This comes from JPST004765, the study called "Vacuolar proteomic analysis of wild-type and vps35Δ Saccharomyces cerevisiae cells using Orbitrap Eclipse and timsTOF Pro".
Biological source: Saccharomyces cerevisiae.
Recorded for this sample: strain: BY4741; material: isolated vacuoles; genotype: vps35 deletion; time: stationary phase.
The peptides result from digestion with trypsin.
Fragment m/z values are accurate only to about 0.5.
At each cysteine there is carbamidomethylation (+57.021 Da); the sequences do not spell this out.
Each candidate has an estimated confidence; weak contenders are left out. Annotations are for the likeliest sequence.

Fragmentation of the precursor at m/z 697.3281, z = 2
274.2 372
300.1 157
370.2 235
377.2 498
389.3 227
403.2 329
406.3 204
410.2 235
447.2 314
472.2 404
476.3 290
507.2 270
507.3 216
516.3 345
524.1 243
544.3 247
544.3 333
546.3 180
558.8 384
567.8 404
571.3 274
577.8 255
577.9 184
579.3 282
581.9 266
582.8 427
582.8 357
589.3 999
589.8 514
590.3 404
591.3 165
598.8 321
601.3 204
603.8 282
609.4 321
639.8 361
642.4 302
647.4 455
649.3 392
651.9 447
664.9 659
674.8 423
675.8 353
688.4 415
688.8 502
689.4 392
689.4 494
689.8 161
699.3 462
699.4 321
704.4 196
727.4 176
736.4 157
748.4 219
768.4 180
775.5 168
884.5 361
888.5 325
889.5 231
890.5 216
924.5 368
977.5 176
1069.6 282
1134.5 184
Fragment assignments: 389.3 is y3 +EIK; 647.4 is y5 +EE; 775.5 is y6 +K; 888.5 is y7 +L; 589.3 is y9++ +CE; 377.2 is b3 +SEC; 1134.5 is b9; 601.3 is b5-H2O; 688.4 is p-H2O++; 889.5 is y7 iso1
Suggested sequence: SECELKEEEIK
Est. probability: 99%
PTMs: only the fixed ones | Calculated monoisotopic mass: 1392.6443 Da | Precursor error: -1.9 ppm | Share of listed intensity explained: 18% | Protein: Kinetochore protein NDC80 (NDC80, P40460) | Position in protein: 383-393 | Neutral mass: 1392.642 Da | Order not shown by the fragments: S1-E2, I10-K11